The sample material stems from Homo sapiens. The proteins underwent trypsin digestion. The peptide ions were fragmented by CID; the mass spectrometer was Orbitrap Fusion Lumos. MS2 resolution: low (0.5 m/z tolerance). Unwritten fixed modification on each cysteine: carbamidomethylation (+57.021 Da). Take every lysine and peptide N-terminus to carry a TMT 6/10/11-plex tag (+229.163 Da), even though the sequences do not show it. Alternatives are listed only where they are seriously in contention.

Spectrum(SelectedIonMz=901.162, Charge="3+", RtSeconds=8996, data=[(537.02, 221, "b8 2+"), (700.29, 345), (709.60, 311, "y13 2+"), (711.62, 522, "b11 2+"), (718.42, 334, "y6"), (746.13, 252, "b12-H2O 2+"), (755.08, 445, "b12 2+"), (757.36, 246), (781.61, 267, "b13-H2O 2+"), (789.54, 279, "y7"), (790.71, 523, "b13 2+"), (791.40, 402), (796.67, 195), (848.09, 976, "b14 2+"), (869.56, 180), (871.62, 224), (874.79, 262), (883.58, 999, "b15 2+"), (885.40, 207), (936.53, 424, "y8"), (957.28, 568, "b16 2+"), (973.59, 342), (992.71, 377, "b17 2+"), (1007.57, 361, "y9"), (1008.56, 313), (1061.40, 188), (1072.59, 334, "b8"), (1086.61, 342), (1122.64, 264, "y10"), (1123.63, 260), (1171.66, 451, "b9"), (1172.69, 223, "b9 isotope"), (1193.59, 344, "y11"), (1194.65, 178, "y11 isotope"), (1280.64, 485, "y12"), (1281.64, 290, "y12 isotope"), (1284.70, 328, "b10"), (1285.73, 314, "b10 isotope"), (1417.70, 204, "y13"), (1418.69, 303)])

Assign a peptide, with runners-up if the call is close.
IIVDSSEVVIHSADAFAPVAYLR
How sure: 99%